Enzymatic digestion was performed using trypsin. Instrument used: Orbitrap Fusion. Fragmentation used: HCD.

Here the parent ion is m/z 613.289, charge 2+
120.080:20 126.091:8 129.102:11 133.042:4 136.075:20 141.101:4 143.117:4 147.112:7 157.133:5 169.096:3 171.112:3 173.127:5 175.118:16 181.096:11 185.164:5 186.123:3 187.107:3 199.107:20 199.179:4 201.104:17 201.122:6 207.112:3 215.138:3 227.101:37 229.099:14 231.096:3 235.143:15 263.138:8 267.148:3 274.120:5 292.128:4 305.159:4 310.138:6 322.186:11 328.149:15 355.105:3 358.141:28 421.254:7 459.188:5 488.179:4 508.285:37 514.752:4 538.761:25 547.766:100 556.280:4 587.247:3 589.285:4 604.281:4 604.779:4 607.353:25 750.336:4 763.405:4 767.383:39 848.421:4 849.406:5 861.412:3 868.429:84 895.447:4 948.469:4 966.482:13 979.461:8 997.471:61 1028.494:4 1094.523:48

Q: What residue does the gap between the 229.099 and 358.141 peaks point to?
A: The residue matching the gap of 129.042 is glutamate (E), residue mass 129.043.

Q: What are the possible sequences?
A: MPETC(cam)VSVFR
Certainty: near certain, 99%

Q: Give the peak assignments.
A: 120.080 is imm F | 133.042 is imm C(cam) | 169.096 is int(VS-H2O) | 175.118 is y1 | 187.107 is int(VS) | 199.107 is int(PE-CO) | 201.104 is a2 | 227.101 is int(PE) | 229.099 is b2 | 231.096 is int(ET) | 305.159 is y2-NH3 | 310.138 is int(PET-H2O) | 322.186 is y2 | 328.149 is int(PET) | 358.141 is b3 | 421.254 is y3 | 459.188 is b4 | 488.179 is int(PETC(cam)) | 508.285 is y4 | 538.761 is y9-H2O++ | 547.766 is y9++ | 587.247 is int(PETC(cam)V) | 604.281 is parent-H2O++ | 604.779 is parent-H2O++ iso1 | 607.353 is y5 | 767.383 is y6 | 868.429 is y7 | 979.461 is y8-H2O | 997.471 is y8 | 1094.523 is y9